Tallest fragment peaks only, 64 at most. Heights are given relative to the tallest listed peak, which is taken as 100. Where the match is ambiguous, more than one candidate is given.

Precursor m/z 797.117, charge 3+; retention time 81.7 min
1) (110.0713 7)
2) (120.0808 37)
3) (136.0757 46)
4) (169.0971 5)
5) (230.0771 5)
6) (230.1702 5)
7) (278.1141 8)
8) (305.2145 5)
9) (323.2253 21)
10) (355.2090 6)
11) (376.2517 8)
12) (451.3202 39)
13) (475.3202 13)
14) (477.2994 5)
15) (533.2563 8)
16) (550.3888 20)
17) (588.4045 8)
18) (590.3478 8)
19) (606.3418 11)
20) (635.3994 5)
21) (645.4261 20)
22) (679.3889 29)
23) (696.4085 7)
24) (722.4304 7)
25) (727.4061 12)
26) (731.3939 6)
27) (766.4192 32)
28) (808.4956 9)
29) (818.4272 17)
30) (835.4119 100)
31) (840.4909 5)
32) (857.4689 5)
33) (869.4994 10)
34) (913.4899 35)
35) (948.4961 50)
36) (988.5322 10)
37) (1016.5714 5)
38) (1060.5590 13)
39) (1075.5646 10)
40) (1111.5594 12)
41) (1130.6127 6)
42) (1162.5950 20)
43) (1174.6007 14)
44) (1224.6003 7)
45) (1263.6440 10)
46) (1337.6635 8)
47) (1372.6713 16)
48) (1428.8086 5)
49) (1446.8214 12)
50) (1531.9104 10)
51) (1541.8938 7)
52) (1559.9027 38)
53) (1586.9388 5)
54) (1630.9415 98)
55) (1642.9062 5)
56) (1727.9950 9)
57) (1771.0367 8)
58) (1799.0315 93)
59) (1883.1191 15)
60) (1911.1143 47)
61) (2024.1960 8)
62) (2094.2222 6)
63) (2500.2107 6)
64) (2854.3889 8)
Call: (tmtpro)-QIFTLQQQLQDYQK(tmtpro) (uncertain)
Measured neutral mass: 2388.329 Da
Matched peaks: immonium Y = 136.0757, y1 = 451.3202, immonium F = 120.0808, y12-H2O 2+ = 913.4899, cleaved tag = 305.2145, y4 = 857.4689

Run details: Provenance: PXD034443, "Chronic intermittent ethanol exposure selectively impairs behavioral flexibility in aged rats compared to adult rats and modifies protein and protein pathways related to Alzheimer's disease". Taxon: Rattus norvegicus. Experimental condition: material: hippocampus; time: aged (70 weeks old at start); tmt mix: ethanol gavage and water gavage rats; fraction: 13. The proteins had been digested by trypsin. The peptides were measured on Q Exactive HF.